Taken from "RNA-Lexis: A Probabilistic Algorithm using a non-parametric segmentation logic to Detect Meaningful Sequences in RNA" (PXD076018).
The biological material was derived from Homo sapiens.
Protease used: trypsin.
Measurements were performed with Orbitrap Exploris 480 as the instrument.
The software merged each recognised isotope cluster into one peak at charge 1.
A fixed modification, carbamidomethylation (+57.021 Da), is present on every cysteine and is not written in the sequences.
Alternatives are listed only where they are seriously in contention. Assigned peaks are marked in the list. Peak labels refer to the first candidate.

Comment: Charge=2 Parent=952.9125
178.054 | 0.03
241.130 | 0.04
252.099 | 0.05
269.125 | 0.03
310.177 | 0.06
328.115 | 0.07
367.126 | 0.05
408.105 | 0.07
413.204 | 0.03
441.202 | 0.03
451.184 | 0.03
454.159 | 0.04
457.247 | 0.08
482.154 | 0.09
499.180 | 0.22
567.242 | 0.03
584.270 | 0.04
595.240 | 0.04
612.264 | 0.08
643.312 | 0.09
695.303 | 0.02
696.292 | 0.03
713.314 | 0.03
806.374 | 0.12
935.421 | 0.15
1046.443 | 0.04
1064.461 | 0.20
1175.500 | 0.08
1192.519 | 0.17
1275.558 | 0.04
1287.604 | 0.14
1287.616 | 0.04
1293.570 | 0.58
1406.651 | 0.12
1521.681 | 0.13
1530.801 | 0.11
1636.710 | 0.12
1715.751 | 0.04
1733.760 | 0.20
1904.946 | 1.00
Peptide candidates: unknown
Precursor neutral mass: 1903.810 Da